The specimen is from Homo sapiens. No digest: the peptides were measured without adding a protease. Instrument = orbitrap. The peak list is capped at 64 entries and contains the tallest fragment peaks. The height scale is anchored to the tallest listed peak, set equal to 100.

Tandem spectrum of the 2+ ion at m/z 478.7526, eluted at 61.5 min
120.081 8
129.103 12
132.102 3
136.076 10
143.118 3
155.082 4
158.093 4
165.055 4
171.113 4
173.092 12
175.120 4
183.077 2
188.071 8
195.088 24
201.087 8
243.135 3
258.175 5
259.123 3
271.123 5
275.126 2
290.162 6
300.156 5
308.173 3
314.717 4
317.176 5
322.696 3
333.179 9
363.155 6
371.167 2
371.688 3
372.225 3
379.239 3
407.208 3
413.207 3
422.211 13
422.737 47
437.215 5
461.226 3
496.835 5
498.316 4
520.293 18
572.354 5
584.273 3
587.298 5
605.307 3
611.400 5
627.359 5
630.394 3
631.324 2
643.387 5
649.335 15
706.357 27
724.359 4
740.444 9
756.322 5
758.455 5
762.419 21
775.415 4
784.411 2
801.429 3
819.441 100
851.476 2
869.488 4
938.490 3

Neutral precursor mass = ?
955.491 Da [(m/z − 1.00728) × 2].

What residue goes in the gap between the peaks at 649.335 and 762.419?
Spacing 113.084 -> leucine or isoleucine (L/I), residue mass 113.084.

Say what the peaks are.
132.102 [y1 +I] | 520.293 [y4 +MRT] | 649.335 [y5 +E] | 762.419 [y6 +L] | 819.441 [y7 +G] | 195.088 [b2 +HG] | 308.173 [b3 +L] | 437.215 [b4 +E] | 724.359 [b6 +MR] | 413.207 [b7^2 +T] | 372.225 [y3-NH3] | 631.324 [y5-H2O] | 801.429 [y7-H2O] | 290.162 [b3-H2O] | 143.118 [internal-GL-CO] | 171.113 [internal-GL] | 243.135 [internal-LE] | 300.156 [internal-GLE]

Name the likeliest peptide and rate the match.
HGLEMRTI
Confidence in the match: confident
Next best: none close

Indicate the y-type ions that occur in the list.
y1, y4, y5, y6 and y7.

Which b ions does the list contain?
b2, b3, b4, b6 and b7.